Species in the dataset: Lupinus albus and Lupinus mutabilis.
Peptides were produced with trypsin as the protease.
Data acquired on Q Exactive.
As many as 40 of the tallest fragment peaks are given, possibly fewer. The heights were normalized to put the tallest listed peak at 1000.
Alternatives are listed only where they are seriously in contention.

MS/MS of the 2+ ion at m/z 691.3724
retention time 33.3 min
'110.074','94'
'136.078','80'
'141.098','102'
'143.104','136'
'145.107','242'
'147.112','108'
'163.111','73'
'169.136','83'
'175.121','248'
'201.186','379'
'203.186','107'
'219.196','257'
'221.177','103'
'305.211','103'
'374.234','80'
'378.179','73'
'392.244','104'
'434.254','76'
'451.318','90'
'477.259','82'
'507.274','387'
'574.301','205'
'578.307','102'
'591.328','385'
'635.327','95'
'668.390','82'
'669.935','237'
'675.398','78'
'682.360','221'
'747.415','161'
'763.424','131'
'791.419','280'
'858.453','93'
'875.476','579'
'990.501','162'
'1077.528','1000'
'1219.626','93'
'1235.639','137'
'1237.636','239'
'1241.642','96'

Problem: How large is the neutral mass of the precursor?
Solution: Result 1380.730 Da; calc: (m/z − 1.00728) × 2.

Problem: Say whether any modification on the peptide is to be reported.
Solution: Yes, this peptide has an iTRAQ 8-plex tag on the N-terminus.

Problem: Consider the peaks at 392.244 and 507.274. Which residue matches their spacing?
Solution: The residue matching the gap of 115.030 is aspartate (D), residue mass 115.027.

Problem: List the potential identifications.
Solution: [iTRAQ8plex]-SDQGVPVGYR
Probability: 99%

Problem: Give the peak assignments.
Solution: 175.121 = y1+, 591.328 = y5+, 747.415 = y7+, 875.476 = y8+, 990.501 = y9+, 392.244 = b1+, 507.274 = b2+, 635.327 = b3+, 791.419 = b5+, 378.179 = y3-NH3+, 574.301 = y5-NH3+, 858.453 = y8-NH3+, 763.424 = a5+, 682.360 = prec-H2O++, 136.078 = immonium Y, 305.211 = tag ion

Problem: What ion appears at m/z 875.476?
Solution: The m/z 875.476 peak is y8+, meaning the last 8 residues (QGVPVGYR), charge 1+.

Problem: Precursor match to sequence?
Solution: The theoretical value, m/z 691.3725, yields a relative error of -0.1 ppm.

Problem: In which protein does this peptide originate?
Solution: Putative PB1 domain-containing protein (Lalb_Chr21g0308711, A0A6A4NPT2, Lupinus albus), residues 373 to 382; it is shared, with other genes numbering 1.